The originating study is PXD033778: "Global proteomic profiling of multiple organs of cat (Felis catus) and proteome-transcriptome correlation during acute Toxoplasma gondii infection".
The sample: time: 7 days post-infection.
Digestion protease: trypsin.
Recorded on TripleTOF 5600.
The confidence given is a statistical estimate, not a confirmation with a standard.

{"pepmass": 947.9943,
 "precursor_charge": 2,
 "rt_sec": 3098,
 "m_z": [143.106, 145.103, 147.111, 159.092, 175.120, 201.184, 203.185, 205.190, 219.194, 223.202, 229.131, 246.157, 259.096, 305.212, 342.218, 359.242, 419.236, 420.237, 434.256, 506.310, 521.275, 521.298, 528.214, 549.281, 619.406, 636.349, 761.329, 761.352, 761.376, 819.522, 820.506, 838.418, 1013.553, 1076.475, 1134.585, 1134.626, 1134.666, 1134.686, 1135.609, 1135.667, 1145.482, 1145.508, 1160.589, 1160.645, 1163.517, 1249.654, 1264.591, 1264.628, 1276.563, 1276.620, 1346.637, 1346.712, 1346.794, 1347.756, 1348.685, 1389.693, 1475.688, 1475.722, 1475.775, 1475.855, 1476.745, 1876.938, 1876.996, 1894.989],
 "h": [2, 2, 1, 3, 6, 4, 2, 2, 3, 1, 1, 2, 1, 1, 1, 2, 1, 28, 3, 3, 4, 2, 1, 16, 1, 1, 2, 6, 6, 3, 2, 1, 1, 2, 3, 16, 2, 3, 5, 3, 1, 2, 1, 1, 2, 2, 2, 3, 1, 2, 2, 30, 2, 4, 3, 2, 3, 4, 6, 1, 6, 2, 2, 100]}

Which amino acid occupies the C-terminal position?
R (arginine).

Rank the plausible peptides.
(+304.21)-DEPDWESLIFLAR (confidence 99%)

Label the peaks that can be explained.
175.120 y1 +R; 246.157 y2 +A; 359.242 y3 +L; 506.310 y4 +F; 819.522 y7 +SLI; 1134.626 y9 +WE; 1249.654 y10 +D; 1346.712 y11 +P; 1475.775 y12 +E; 420.237 b1 +(+304.21)-D; 549.281 b2 +E; 761.352 b4 +PD; 1076.475 b6 +WE; 1163.517 b7 +S; 1276.620 b8 +L; 1389.693 b9 +I; 229.131 y2-NH3; 342.218 y3-NH3; 1145.508 b7-H2O; 1894.989 prec; 159.092 Imm-W; 305.212 cleaved tag

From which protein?
GMP synthase (glutamine-hydrolyzing) (GMPS, A0ABI7WN16), residues 640 to 652.

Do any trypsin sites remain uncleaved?
Missed sites: 0.